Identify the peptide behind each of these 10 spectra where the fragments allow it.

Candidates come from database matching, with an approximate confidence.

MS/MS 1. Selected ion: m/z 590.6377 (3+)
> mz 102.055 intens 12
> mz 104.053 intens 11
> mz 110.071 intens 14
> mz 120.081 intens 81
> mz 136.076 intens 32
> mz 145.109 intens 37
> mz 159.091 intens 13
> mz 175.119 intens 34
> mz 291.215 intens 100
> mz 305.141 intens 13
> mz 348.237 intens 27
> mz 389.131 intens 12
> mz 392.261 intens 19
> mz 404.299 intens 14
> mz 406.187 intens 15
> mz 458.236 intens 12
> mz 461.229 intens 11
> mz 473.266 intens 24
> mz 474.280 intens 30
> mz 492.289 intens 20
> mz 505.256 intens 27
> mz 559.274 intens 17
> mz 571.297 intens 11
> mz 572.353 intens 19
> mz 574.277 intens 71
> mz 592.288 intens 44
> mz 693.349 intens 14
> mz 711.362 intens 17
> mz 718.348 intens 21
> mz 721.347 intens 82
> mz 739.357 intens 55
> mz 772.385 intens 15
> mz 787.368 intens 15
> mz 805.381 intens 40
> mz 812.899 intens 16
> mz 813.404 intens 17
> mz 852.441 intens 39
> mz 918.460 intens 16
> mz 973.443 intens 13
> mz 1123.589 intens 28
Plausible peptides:
* [+144.1021]-C[+57.0215]TVSFLLSED[-18.0106]GSGK[+144.1021] (prob. 0.65)
* [+144.1021]-C[+57.0215]TVSFLLSEDGS[-18.0106]GK[+144.1021] (prob. 0.20)
* anything else (prob. 0.15)
Same sequence; the site is what is uncertain.
Fragment assignments for the leading candidate:
> mz 102.055 intens 12 = imm(E)
> mz 104.053 intens 11 = ?
> mz 110.071 intens 14 = ?
> mz 120.081 intens 81 = imm(F)
> mz 136.076 intens 32 = ?
> mz 145.109 intens 37 = tag ion
> mz 159.091 intens 13 = ?
> mz 175.119 intens 34 = ?
> mz 291.215 intens 100 = y1
> mz 305.141 intens 13 = b1
> mz 348.237 intens 27 = y2
> mz 389.131 intens 12 = ?
> mz 392.261 intens 19 = ?
> mz 404.299 intens 14 = ?
> mz 406.187 intens 15 = b2
> mz 458.236 intens 12 = ?
> mz 461.229 intens 11 = ?
> mz 473.266 intens 24 = ?
> mz 474.280 intens 30 = y4-H2O
> mz 492.289 intens 20 = y4
> mz 505.256 intens 27 = b3
> mz 559.274 intens 17 = ?
> mz 571.297 intens 11 = y5-H2O
> mz 572.353 intens 19 = ?
> mz 574.277 intens 71 = b4-H2O
> mz 592.288 intens 44 = b4
> mz 693.349 intens 14 = ?
> mz 711.362 intens 17 = a5
> mz 718.348 intens 21 = y6
> mz 721.347 intens 82 = b5-H2O
> mz 739.357 intens 55 = b5
> mz 772.385 intens 15 = ?
> mz 787.368 intens 15 = y7-H2O
> mz 805.381 intens 40 = y7
> mz 812.899 intens 16 = ?
> mz 813.404 intens 17 = ?
> mz 852.441 intens 39 = b6
> mz 918.460 intens 16 = y8
> mz 973.443 intens 13 = ?
> mz 1123.589 intens 28 = ?

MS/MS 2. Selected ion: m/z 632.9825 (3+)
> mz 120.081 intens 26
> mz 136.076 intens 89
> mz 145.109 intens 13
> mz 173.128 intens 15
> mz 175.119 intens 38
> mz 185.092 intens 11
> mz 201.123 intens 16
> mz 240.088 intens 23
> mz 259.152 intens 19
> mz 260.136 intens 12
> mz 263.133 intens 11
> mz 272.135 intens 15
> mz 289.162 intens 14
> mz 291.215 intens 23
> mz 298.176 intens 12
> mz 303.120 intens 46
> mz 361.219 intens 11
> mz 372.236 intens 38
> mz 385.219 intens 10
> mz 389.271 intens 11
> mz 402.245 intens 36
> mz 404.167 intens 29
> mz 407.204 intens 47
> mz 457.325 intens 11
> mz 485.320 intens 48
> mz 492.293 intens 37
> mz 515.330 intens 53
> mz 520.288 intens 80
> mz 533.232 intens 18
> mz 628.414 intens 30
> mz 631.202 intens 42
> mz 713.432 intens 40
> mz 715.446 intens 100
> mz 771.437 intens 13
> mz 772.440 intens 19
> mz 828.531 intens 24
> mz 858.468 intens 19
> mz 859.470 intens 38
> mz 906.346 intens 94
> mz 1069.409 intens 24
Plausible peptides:
* [+144.1021]-MPC[+57.0215]T[+27.9949]EDYLSLILNR (prob. 0.85)
* anything else (prob. 0.15)
Mods: an iTRAQ 4-plex tag on the N-terminus, carbamidomethylation on C3 and formylation on T4; Share of listed intensity explained: 50%; Order taken from the database: M1-C3, T4-D6
Fragment assignments:
> mz 120.081 intens 26 = ?
> mz 136.076 intens 89 = imm(Y)
> mz 145.109 intens 13 = tag ion
> mz 173.128 intens 15 = internal LS-CO
> mz 175.119 intens 38 = y1
> mz 185.092 intens 11 = ?
> mz 201.123 intens 16 = internal LS
> mz 240.088 intens 23 = ?
> mz 259.152 intens 19 = ?
> mz 260.136 intens 12 = ?
> mz 263.133 intens 11 = ?
> mz 272.135 intens 15 = y2-NH3
> mz 289.162 intens 14 = y2
> mz 291.215 intens 23 = ?
> mz 298.176 intens 12 = ?
> mz 303.120 intens 46 = ?
> mz 361.219 intens 11 = ?
> mz 372.236 intens 38 = ?
> mz 385.219 intens 10 = y3-NH3
> mz 389.271 intens 11 = ?
> mz 402.245 intens 36 = y3
> mz 404.167 intens 29 = ?
> mz 407.204 intens 47 = ?
> mz 457.325 intens 11 = ?
> mz 485.320 intens 48 = ?
> mz 492.293 intens 37 = ?
> mz 515.330 intens 53 = y4
> mz 520.288 intens 80 = ?
> mz 533.232 intens 18 = b3
> mz 628.414 intens 30 = y5
> mz 631.202 intens 42 = internal PC[+57.0215]T[+27.9949]ED
> mz 713.432 intens 40 = ?
> mz 715.446 intens 100 = y6
> mz 771.437 intens 13 = ?
> mz 772.440 intens 19 = ?
> mz 828.531 intens 24 = y7
> mz 858.468 intens 19 = ?
> mz 859.470 intens 38 = ?
> mz 906.346 intens 94 = b6
> mz 1069.409 intens 24 = b7

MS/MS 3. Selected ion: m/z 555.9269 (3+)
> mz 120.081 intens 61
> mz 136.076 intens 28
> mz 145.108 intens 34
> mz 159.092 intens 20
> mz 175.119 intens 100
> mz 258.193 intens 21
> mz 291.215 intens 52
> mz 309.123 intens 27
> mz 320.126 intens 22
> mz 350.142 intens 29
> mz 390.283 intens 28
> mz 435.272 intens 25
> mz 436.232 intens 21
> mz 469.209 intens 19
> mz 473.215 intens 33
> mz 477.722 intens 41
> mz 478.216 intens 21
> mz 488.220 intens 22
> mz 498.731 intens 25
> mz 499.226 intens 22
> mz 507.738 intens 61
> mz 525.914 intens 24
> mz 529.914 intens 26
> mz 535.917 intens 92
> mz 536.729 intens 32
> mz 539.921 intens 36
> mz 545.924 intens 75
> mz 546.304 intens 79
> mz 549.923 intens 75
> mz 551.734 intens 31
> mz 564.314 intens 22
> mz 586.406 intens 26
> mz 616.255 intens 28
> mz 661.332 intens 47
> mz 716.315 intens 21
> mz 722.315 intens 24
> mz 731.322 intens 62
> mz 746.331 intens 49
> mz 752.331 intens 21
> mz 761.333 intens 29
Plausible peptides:
* [+144.1021]-GSFSEQGINEFLR and a calcium ion in place of two protons (+37.947 Da), position not fixed by the fragments (prob. 0.40)
* anything else (prob. 0.60)
Fragment assignments:
> mz 120.081 intens 61 = imm(F)
> mz 136.076 intens 28 = ?
> mz 145.108 intens 34 = tag ion
> mz 159.092 intens 20 = ?
> mz 175.119 intens 100 = y1
> mz 258.193 intens 21 = ?
> mz 291.215 intens 52 = ?
> mz 309.123 intens 27 = ?
> mz 320.126 intens 22 = ?
> mz 350.142 intens 29 = y5-NH3++
> mz 390.283 intens 28 = ?
> mz 435.272 intens 25 = y3
> mz 436.232 intens 21 = b3
> mz 469.209 intens 19 = ?
> mz 473.215 intens 33 = ?
> mz 477.722 intens 41 = ?
> mz 478.216 intens 21 = ?
> mz 488.220 intens 22 = ?
> mz 498.731 intens 25 = y8-H2O++
> mz 499.226 intens 22 = y8-NH3++
> mz 507.738 intens 61 = y8++
> mz 525.914 intens 24 = ?
> mz 529.914 intens 26 = ?
> mz 535.917 intens 92 = ?
> mz 536.729 intens 32 = ?
> mz 539.921 intens 36 = ?
> mz 545.924 intens 75 = ?
> mz 546.304 intens 79 = ?
> mz 549.923 intens 75 = precursor-H2O+++
> mz 551.734 intens 31 = ?
> mz 564.314 intens 22 = ?
> mz 586.406 intens 26 = ?
> mz 616.255 intens 28 = ?
> mz 661.332 intens 47 = ?
> mz 716.315 intens 21 = ?
> mz 722.315 intens 24 = ?
> mz 731.322 intens 62 = ?
> mz 746.331 intens 49 = ?
> mz 752.331 intens 21 = ?
> mz 761.333 intens 29 = ?

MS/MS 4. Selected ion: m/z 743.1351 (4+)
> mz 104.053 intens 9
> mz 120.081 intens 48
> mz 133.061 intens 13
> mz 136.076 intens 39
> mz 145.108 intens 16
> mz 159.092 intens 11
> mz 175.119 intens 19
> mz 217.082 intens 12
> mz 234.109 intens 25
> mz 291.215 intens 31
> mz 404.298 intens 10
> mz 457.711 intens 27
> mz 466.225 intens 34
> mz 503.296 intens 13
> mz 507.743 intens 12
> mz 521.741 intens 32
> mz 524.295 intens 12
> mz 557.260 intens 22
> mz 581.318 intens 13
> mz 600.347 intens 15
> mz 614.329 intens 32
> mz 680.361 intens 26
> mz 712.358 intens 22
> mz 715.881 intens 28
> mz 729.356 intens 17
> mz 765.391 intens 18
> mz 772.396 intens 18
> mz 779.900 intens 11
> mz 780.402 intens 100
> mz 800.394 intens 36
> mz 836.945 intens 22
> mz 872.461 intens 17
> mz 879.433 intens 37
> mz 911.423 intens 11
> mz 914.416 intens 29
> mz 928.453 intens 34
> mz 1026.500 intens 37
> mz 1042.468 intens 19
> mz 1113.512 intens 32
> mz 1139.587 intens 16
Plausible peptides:
* [+144.1021]-LLNN[+0.9840]GDK[+144.1021]WEAEIAANIQADYLYR (prob. 0.85)
* [+144.1021]-LLN[+0.9840]NGDK[+144.1021]WEAEIAANIQADYLYR (prob. 0.10)
Same sequence; the site is what is uncertain.
Mods: an iTRAQ 4-plex tag on the N-terminus, deamidation on N4 and an iTRAQ 4-plex tag on K7; Share of listed intensity explained: 45%; Order taken from the database: L1-N4, G5-D6, K7-E9, A14-I16, Y20-Y22
Fragment assignments for the leading candidate:
> mz 104.053 intens 9 = ?
> mz 120.081 intens 48 = ?
> mz 133.061 intens 13 = ?
> mz 136.076 intens 39 = imm(Y)
> mz 145.108 intens 16 = tag ion
> mz 159.092 intens 11 = imm(W)
> mz 175.119 intens 19 = y1
> mz 217.082 intens 12 = ?
> mz 234.109 intens 25 = ?
> mz 291.215 intens 31 = ?
> mz 404.298 intens 10 = ?
> mz 457.711 intens 27 = ?
> mz 466.225 intens 34 = ?
> mz 503.296 intens 13 = ?
> mz 507.743 intens 12 = ?
> mz 521.741 intens 32 = ?
> mz 524.295 intens 12 = ?
> mz 557.260 intens 22 = ?
> mz 581.318 intens 13 = ?
> mz 600.347 intens 15 = b4
> mz 614.329 intens 32 = y4
> mz 680.361 intens 26 = b9++
> mz 712.358 intens 22 = ?
> mz 715.881 intens 28 = b10++
> mz 729.356 intens 17 = y5
> mz 765.391 intens 18 = ?
> mz 772.396 intens 18 = b6
> mz 779.900 intens 11 = ?
> mz 780.402 intens 100 = b11++
> mz 800.394 intens 36 = y6
> mz 836.945 intens 22 = b12++
> mz 872.461 intens 17 = b13++
> mz 879.433 intens 37 = ?
> mz 911.423 intens 11 = y7-NH3
> mz 914.416 intens 29 = ?
> mz 928.453 intens 34 = y7
> mz 1026.500 intens 37 = ?
> mz 1042.468 intens 19 = ?
> mz 1113.512 intens 32 = ?
> mz 1139.587 intens 16 = ?

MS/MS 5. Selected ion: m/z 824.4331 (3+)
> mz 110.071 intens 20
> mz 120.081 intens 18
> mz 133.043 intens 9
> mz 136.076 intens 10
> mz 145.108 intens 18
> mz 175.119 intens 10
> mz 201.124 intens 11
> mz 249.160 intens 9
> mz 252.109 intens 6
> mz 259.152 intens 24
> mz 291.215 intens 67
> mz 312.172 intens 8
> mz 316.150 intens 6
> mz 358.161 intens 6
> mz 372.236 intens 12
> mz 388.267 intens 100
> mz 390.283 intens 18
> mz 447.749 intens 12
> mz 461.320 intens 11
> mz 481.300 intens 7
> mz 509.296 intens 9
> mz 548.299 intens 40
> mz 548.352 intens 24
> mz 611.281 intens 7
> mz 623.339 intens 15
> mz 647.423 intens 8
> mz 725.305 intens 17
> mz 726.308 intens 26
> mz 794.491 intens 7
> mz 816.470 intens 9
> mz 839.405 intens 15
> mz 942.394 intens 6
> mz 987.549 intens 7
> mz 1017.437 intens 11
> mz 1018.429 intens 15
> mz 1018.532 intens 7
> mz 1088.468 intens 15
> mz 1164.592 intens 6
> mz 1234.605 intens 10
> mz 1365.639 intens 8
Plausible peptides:
* [+144.1021]-NLHNITGVLMTDSDFVSAVK[+144.1021] + a sodium ion in place of a proton (+21.982 Da) (site open) (prob. 0.90)
Fragment assignments:
> mz 110.071 intens 20 = imm(H)
> mz 120.081 intens 18 = imm(F)
> mz 133.043 intens 9 = ?
> mz 136.076 intens 10 = ?
> mz 145.108 intens 18 = tag ion
> mz 175.119 intens 10 = ?
> mz 201.124 intens 11 = ?
> mz 249.160 intens 9 = ?
> mz 252.109 intens 6 = internal HN
> mz 259.152 intens 24 = b1
> mz 291.215 intens 67 = y1
> mz 312.172 intens 8 = b4++
> mz 316.150 intens 6 = ?
> mz 358.161 intens 6 = ?
> mz 372.236 intens 12 = b2
> mz 388.267 intens 100 = ?
> mz 390.283 intens 18 = y2
> mz 447.749 intens 12 = b7++
> mz 461.320 intens 11 = y3
> mz 481.300 intens 7 = a3
> mz 509.296 intens 9 = b3
> mz 548.299 intens 40 = ?
> mz 548.352 intens 24 = y4
> mz 611.281 intens 7 = ?
> mz 623.339 intens 15 = b4
> mz 647.423 intens 8 = y5
> mz 725.305 intens 17 = ?
> mz 726.308 intens 26 = ?
> mz 794.491 intens 7 = y6
> mz 816.470 intens 9 = ?
> mz 839.405 intens 15 = b14++
> mz 942.394 intens 6 = ?
> mz 987.549 intens 7 = ?
> mz 1017.437 intens 11 = ?
> mz 1018.429 intens 15 = ?
> mz 1018.532 intens 7 = y8
> mz 1088.468 intens 15 = ?
> mz 1164.592 intens 6 = ?
> mz 1234.605 intens 10 = y10
> mz 1365.639 intens 8 = y11

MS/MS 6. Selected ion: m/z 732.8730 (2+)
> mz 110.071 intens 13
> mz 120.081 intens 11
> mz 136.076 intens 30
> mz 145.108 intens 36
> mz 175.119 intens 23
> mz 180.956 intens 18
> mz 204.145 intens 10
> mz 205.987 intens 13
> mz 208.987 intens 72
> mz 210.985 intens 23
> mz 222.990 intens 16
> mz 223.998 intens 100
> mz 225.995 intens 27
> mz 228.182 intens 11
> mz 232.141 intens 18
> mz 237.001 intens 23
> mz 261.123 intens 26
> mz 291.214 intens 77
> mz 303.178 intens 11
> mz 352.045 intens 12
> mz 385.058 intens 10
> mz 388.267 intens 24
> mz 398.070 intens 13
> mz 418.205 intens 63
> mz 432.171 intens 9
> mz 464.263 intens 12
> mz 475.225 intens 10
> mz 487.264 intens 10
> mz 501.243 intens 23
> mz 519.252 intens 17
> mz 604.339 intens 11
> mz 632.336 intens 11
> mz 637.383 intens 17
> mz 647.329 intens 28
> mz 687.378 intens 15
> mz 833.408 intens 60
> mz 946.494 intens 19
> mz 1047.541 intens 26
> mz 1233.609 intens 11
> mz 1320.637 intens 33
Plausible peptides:
* [+144.1021]-SADTLWN[-17.0265]MQK[+144.1021] (prob. 0.50)
* [+144.1021]-SADTLWNMQ[-17.0265]K[+144.1021] (prob. 0.25)
* anything else (prob. 0.25)
Same sequence; the site is what is uncertain.
Fragment assignments for the leading candidate:
> mz 110.071 intens 13 = ?
> mz 120.081 intens 11 = ?
> mz 136.076 intens 30 = ?
> mz 145.108 intens 36 = tag ion
> mz 175.119 intens 23 = ?
> mz 180.956 intens 18 = ?
> mz 204.145 intens 10 = a1
> mz 205.987 intens 13 = ?
> mz 208.987 intens 72 = ?
> mz 210.985 intens 23 = ?
> mz 222.990 intens 16 = ?
> mz 223.998 intens 100 = ?
> mz 225.995 intens 27 = ?
> mz 228.182 intens 11 = ?
> mz 232.141 intens 18 = b1
> mz 237.001 intens 23 = ?
> mz 261.123 intens 26 = ?
> mz 291.214 intens 77 = y1
> mz 303.178 intens 11 = b2
> mz 352.045 intens 12 = ?
> mz 385.058 intens 10 = ?
> mz 388.267 intens 24 = ?
> mz 398.070 intens 13 = ?
> mz 418.205 intens 63 = b3
> mz 432.171 intens 9 = ?
> mz 464.263 intens 12 = ?
> mz 475.225 intens 10 = ?
> mz 487.264 intens 10 = ?
> mz 501.243 intens 23 = b4-H2O
> mz 519.252 intens 17 = b4
> mz 604.339 intens 11 = a5
> mz 632.336 intens 11 = b5
> mz 637.383 intens 17 = ?
> mz 647.329 intens 28 = y4
> mz 687.378 intens 15 = ?
> mz 833.408 intens 60 = y5
> mz 946.494 intens 19 = y6
> mz 1047.541 intens 26 = y7
> mz 1233.609 intens 11 = y9
> mz 1320.637 intens 33 = ?

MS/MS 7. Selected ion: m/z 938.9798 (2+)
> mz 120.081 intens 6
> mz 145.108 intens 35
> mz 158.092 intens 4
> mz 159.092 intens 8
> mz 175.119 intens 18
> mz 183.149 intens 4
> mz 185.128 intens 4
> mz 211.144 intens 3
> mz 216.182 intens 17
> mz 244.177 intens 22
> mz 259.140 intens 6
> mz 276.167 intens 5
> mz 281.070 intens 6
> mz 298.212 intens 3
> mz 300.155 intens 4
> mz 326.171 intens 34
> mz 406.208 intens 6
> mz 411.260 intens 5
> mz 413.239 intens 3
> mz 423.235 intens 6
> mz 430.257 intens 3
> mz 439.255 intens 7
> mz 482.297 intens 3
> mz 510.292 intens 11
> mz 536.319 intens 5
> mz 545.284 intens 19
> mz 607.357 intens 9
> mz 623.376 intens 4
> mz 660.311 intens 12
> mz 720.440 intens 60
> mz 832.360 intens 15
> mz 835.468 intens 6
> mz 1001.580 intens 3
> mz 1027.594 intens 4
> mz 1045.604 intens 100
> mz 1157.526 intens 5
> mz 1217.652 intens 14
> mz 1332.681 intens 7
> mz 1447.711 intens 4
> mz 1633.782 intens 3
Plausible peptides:
* [+144.1021]-VWDN[+0.9840]GDPLDIALFTR (prob. 0.99)
Mods: an iTRAQ 4-plex tag on the N-terminus and deamidation on N4; Share of listed intensity explained: 97%; Order taken from the database: G5-D6, P7-L8
Fragment assignments:
> mz 120.081 intens 6 = imm(F)
> mz 145.108 intens 35 = tag ion
> mz 158.092 intens 4 = y1-NH3
> mz 159.092 intens 8 = imm(W)
> mz 175.119 intens 18 = y1
> mz 183.149 intens 4 = internal PL-CO
> mz 185.128 intens 4 = internal IA
> mz 211.144 intens 3 = internal PL
> mz 216.182 intens 17 = a1
> mz 244.177 intens 22 = b1
> mz 259.140 intens 6 = y2-NH3
> mz 276.167 intens 5 = y2
> mz 281.070 intens 6 = ?
> mz 298.212 intens 3 = internal IAL
> mz 300.155 intens 4 = internal DIA
> mz 326.171 intens 34 = internal DPL
> mz 406.208 intens 6 = y3-NH3
> mz 411.260 intens 5 = ?
> mz 413.239 intens 3 = internal LDIA
> mz 423.235 intens 6 = y3
> mz 430.257 intens 3 = b2
> mz 439.255 intens 7 = internal PLDI
> mz 482.297 intens 3 = ?
> mz 510.292 intens 11 = internal PLDIA
> mz 536.319 intens 5 = y4
> mz 545.284 intens 19 = b3
> mz 607.357 intens 9 = y5
> mz 623.376 intens 4 = internal PLDIAL
> mz 660.311 intens 12 = b4
> mz 720.440 intens 60 = y6
> mz 832.360 intens 15 = b6
> mz 835.468 intens 6 = y7
> mz 1001.580 intens 3 = ?
> mz 1027.594 intens 4 = y9-H2O
> mz 1045.604 intens 100 = y9
> mz 1157.526 intens 5 = b9
> mz 1217.652 intens 14 = y11
> mz 1332.681 intens 7 = y12
> mz 1447.711 intens 4 = y13
> mz 1633.782 intens 3 = y14

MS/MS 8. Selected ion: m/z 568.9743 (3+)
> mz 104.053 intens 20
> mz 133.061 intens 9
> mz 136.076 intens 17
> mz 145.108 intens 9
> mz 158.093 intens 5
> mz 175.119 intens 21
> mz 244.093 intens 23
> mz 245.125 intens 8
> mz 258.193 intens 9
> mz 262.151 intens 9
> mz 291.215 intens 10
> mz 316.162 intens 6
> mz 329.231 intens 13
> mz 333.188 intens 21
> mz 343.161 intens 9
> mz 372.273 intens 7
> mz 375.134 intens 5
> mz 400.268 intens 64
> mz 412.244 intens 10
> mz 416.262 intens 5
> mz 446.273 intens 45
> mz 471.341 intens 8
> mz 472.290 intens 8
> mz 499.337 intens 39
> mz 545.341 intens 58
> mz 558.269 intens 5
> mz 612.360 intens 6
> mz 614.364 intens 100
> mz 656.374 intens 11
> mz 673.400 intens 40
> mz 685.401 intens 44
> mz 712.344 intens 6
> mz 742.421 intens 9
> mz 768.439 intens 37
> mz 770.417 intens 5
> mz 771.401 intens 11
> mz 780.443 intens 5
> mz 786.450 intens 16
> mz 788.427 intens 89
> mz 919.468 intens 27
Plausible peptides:
* [+144.1021]-LAAVDATMN[+0.9840]QVLASR (prob. 0.99)
Mods: an iTRAQ 4-plex tag on the N-terminus and deamidation on N9; Share of listed intensity explained: 89%; Order taken from the database: none
Fragment assignments:
> mz 104.053 intens 20 = imm(M)
> mz 133.061 intens 9 = ?
> mz 136.076 intens 17 = ?
> mz 145.108 intens 9 = tag ion
> mz 158.093 intens 5 = y1-NH3
> mz 175.119 intens 21 = y1
> mz 244.093 intens 23 = internal N[+0.9840]Q
> mz 245.125 intens 8 = y2-NH3
> mz 258.193 intens 9 = b1
> mz 262.151 intens 9 = y2
> mz 291.215 intens 10 = ?
> mz 316.162 intens 6 = y3-NH3
> mz 329.231 intens 13 = b2
> mz 333.188 intens 21 = y3
> mz 343.161 intens 9 = internal N[+0.9840]QV
> mz 372.273 intens 7 = a3
> mz 375.134 intens 5 = internal MN[+0.9840]Q
> mz 400.268 intens 64 = b3
> mz 412.244 intens 10 = ?
> mz 416.262 intens 5 = ?
> mz 446.273 intens 45 = y4
> mz 471.341 intens 8 = a4
> mz 472.290 intens 8 = ?
> mz 499.337 intens 39 = b4
> mz 545.341 intens 58 = y5
> mz 558.269 intens 5 = ?
> mz 612.360 intens 6 = ?
> mz 614.364 intens 100 = b5
> mz 656.374 intens 11 = y6-NH3
> mz 673.400 intens 40 = y6
> mz 685.401 intens 44 = b6
> mz 712.344 intens 6 = ?
> mz 742.421 intens 9 = ?
> mz 768.439 intens 37 = b7-H2O
> mz 770.417 intens 5 = y7-H2O
> mz 771.401 intens 11 = y7-NH3
> mz 780.443 intens 5 = ?
> mz 786.450 intens 16 = b7
> mz 788.427 intens 89 = y7
> mz 919.468 intens 27 = y8

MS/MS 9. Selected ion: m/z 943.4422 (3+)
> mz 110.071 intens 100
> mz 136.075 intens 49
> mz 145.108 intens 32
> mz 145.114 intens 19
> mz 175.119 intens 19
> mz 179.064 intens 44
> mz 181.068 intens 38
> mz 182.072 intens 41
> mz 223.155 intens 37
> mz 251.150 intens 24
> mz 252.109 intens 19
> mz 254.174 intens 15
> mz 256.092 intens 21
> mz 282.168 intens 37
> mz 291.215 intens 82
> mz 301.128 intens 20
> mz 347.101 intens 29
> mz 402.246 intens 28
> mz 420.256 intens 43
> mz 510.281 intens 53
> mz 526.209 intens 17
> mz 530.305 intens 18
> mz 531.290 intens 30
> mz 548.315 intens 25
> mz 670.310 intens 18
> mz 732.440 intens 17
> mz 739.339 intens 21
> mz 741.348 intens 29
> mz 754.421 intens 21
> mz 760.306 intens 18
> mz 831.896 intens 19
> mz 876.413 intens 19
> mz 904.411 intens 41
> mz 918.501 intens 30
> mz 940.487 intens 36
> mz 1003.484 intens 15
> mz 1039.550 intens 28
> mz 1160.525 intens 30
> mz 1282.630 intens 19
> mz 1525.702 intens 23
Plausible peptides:
* [+144.1021]-HIDC[+57.0215]AYVYHNENEVGEAIQEK[+144.1021] and a sodium ion in place of a proton (+21.982 Da), position not fixed by the fragments (prob. 0.90)
Fragment assignments:
> mz 110.071 intens 100 = imm(H)
> mz 136.075 intens 49 = imm(Y)
> mz 145.108 intens 32 = tag ion
> mz 145.114 intens 19 = ?
> mz 175.119 intens 19 = ?
> mz 179.064 intens 44 = ?
> mz 181.068 intens 38 = ?
> mz 182.072 intens 41 = ?
> mz 223.155 intens 37 = ?
> mz 251.150 intens 24 = ?
> mz 252.109 intens 19 = internal HN
> mz 254.174 intens 15 = a1
> mz 256.092 intens 21 = ?
> mz 282.168 intens 37 = b1
> mz 291.215 intens 82 = y1
> mz 301.128 intens 20 = internal YH
> mz 347.101 intens 29 = internal DC[+57.0215]A
> mz 402.246 intens 28 = y2-H2O
> mz 420.256 intens 43 = y2
> mz 510.281 intens 53 = b3
> mz 526.209 intens 17 = ?
> mz 530.305 intens 18 = y3-H2O
> mz 531.290 intens 30 = y3-NH3
> mz 548.315 intens 25 = y3
> mz 670.310 intens 18 = b4
> mz 732.440 intens 17 = y5
> mz 739.339 intens 21 = ?
> mz 741.348 intens 29 = b5
> mz 754.421 intens 21 = ?
> mz 760.306 intens 18 = ?
> mz 831.896 intens 19 = y13++
> mz 876.413 intens 19 = a6
> mz 904.411 intens 41 = b6
> mz 918.501 intens 30 = ?
> mz 940.487 intens 36 = y7
> mz 1003.484 intens 15 = b7
> mz 1039.550 intens 28 = y8
> mz 1160.525 intens 30 = ?
> mz 1282.630 intens 19 = y10
> mz 1525.702 intens 23 = y12

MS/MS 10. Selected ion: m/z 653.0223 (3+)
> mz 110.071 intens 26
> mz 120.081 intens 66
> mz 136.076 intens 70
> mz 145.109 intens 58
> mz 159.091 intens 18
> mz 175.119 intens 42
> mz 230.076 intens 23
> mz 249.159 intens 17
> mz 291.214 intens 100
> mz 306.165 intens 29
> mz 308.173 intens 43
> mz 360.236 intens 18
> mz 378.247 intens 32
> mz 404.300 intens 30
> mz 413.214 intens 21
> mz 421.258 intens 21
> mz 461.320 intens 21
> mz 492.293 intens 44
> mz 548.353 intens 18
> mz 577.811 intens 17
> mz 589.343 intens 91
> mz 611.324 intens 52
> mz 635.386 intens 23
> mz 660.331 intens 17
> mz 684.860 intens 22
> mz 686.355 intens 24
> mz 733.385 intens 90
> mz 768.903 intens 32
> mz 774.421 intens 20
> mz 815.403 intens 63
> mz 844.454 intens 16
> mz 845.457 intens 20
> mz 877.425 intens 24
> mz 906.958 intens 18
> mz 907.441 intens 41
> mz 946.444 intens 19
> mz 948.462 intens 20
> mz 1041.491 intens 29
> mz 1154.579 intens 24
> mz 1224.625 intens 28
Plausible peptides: unassigned

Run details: Biological source: Mus musculus. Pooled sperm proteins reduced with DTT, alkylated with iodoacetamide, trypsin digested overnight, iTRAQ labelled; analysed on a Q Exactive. Proteolytic enzyme: trypsin. MS/MS acquired on Q Exactive.